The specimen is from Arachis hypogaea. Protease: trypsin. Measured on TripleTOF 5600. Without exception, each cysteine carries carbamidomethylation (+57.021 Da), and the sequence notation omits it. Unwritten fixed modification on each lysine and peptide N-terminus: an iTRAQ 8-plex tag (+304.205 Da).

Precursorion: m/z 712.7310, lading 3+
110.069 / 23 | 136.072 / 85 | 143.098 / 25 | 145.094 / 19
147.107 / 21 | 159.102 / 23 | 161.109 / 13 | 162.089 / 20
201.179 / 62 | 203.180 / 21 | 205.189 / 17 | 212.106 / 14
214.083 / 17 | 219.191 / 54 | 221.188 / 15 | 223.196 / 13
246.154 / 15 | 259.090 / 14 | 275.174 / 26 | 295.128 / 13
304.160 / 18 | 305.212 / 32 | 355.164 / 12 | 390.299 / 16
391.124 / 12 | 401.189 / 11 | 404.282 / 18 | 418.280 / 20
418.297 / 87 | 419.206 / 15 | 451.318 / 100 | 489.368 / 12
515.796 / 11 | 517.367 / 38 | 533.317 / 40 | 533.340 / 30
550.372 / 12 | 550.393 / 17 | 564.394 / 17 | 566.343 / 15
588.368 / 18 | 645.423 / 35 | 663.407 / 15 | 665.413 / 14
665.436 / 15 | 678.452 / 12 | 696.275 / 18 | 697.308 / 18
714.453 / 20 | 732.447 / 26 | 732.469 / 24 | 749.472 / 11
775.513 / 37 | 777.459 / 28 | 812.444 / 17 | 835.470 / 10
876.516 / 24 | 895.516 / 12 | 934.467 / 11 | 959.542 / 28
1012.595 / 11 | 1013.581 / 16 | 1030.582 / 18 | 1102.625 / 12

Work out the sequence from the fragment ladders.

The precursor's neutral mass is 2135.171 Da, given m/z 712.7310 and charge 3+.

y ions read from the C-terminal end; the starting point is water plus a proton (19.018):
y1 451.318: +432.300 = K(+304.21)
y2 550.393: +99.075 = V
y3 665.413: +115.020 = D
y4 812.444: +147.031 = M(+15.99)
From the final y ion to the full peptide (MH+): 1323.73 = unidentified residues

Stepping through the b ions from the N-terminus, beginning from a proton (1.007):
b1 418.297: +417.290 = L/I with the terminal +304.21
b2 517.367: +99.070 = V
b3 645.423: +128.056 = Q
b4 732.447: +87.024 = S
b(n) 1030.582: +298.135 = unidentified residues

Across the two ladders, b 1030.582 to the complement of y 812.444: 294.16 = unidentified residues

What the steps support is LVQS[gap 298.135][gap 294.16]M[Oxidation]DVK; they leave the rest open. L is written for L/I.

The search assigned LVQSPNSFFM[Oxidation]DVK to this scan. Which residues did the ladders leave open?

PNS accounts for the 298.135 gap (calc. 298.128).
FF accounts for the 294.16 gap (calc. 294.137).
Total: 2135.155 Da calculated, 2135.171 Da from the precursor.

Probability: 99%
Fragment ions: tag ion = 305.212; a1 = 390.299; b1 = 418.297; y1 = 451.318; a2 = 489.368; b2 = 517.367; y2 = 550.393; b3 = 645.423; y3 = 665.413; b4-H2O = 714.453; b4 = 732.447; y4 = 812.444; y5-CH4SO = 895.516; b7 = 1030.582